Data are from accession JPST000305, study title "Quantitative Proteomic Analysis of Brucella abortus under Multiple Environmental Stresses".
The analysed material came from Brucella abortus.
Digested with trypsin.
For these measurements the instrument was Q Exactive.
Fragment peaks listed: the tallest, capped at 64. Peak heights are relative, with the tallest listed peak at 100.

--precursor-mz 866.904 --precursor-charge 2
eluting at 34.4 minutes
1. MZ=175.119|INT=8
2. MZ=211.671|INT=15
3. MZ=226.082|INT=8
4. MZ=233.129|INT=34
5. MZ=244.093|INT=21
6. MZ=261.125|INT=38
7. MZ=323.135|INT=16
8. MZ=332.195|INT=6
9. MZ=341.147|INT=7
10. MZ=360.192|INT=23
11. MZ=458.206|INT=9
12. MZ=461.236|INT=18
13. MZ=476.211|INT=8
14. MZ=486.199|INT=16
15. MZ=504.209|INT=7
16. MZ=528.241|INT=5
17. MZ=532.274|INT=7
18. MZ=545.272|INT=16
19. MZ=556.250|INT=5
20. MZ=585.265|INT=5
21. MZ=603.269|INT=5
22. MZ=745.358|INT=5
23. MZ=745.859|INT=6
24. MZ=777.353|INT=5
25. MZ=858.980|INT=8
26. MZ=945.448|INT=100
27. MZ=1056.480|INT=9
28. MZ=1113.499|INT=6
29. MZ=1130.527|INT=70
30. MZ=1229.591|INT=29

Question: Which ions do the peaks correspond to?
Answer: 461.236 y4 | 532.274 y5 | 777.353 y7 | 945.448 y9 | 1130.527 y11 | 1229.591 y12 | 745.358 y14 2+ | 244.093 b2 | 341.147 b3 | 504.209 b4 | 603.269 b5 | 1056.480 y10-NH3 | 1113.499 y11-NH3 | 226.082 b2-H2O | 323.135 b3-H2O | 486.199 b4-H2O | 585.265 b5-H2O | 476.211 a4 | 233.129 int PY-CO | 261.125 int PY | 360.192 int PYV | 545.272 int PYVGQ | 745.859 y14 2+ isotope

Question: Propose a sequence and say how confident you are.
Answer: ENPYVGQPANMAAQDK
Estimated probability: 99%